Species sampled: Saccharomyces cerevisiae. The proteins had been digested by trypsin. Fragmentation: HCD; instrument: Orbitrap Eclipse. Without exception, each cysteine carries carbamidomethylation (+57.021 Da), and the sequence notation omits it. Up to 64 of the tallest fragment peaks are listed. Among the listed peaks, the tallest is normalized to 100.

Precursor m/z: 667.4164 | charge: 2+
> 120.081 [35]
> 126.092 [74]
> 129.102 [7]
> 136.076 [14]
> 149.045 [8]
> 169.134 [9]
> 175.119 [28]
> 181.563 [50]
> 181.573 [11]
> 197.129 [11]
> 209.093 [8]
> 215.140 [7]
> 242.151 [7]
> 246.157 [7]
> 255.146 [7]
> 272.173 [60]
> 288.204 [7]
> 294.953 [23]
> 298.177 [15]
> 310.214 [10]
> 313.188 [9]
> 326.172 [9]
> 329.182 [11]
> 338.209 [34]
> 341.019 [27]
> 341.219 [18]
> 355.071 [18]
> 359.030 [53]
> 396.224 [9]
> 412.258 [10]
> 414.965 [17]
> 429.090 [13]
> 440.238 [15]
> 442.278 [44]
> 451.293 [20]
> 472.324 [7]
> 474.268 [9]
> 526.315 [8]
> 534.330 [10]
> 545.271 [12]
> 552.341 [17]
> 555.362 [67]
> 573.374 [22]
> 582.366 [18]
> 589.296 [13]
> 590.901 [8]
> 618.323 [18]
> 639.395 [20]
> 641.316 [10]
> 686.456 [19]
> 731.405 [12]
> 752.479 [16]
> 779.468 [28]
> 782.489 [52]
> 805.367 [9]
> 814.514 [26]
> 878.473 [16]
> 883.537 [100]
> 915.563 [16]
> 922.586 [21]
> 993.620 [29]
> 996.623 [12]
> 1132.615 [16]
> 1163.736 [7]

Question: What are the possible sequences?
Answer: [Gln->pyro-Glu]-QILLTNIIK[Acetyl]PR [0.99]

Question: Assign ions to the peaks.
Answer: immonium K(ac)-NH3 at 126.09, y1 at 175.12, a2 at 197.13, y2-NH3 at 255.15, y2 at 272.17, a3 at 310.21, internal LTN at 329.18, b3 at 338.21, internal NII at 341.22, y3 at 442.28, b4 at 451.29, b5-H2O at 534.33, b5 at 552.34, y4 at 555.36, b7 at 779.47, y6 at 782.49, y7 at 883.54, y8 at 996.62

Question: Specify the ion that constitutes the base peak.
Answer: Ion y7 is the peak at m/z 883.537: the last 7 residues (TNIIKPR), charge 1+.